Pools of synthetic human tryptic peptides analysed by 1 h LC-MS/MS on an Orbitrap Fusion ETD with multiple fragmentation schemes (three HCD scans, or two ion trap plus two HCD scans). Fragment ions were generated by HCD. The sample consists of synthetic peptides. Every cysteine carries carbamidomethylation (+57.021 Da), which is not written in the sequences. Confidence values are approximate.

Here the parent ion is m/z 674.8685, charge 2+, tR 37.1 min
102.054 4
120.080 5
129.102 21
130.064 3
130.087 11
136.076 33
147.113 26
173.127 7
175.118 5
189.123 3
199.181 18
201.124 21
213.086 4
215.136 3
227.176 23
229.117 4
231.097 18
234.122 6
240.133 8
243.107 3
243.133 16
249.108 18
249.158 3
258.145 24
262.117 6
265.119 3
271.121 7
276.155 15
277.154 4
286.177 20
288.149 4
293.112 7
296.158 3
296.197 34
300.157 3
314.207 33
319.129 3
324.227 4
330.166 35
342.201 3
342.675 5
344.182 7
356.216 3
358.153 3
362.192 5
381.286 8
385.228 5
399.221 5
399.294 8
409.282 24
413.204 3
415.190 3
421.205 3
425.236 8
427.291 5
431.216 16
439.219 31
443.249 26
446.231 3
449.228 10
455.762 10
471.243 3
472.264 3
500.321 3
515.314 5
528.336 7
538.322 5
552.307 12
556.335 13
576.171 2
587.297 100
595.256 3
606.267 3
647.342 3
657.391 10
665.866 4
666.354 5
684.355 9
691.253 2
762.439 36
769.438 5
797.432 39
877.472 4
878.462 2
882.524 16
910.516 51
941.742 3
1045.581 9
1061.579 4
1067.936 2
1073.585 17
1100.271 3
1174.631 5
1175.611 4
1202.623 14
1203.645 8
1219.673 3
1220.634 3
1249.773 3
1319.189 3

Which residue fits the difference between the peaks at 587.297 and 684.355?
Gap 97.058: proline (P), residue mass 97.053.

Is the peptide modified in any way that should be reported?
No.

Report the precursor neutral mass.
1347.722 Da, found by subtracting 1.00728 from the m/z and multiplying the difference by 2.

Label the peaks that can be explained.
587.297 -> b5; 910.516 -> b8; 797.432 -> b7; 762.439 -> y6; 136.076 -> immonium Y; 439.219 -> y3; 147.113 -> y1; 258.145 -> y2-18; 227.176 -> internal-LL; 129.102 -> y1-18; 201.124 -> internal-LD-28; 199.181 -> internal-LL-28; 1073.585 -> b9; 882.524 -> a8; 276.155 -> y2; 1202.623 -> b10; 552.307 -> y4; 130.087 -> y1-17; 455.762 -> b8^2+; 684.355 -> b6; 1045.581 -> a9; 271.121 -> b2-17; 293.112 -> internal-YE; 399.221 -> b7^2+; 769.438 -> a7; 1174.631 -> a10; 342.675 -> b6^2+; 666.354 -> precursor-17^2+; 213.086 -> internal-DP; 102.054 -> immonium E; 324.227 -> internal-PLL; 288.149 -> b2; 229.117 -> internal-LD; 877.472 -> y7; 277.154 -> internal-LY; 1061.579 -> y9; 665.866 -> precursor-18^2+; 421.205 -> y3-18; 300.157 -> internal-ALD; 265.119 -> internal-YE-28; 249.158 -> internal-LY-28

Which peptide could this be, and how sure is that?
MRALDPLLYEK, probability 99%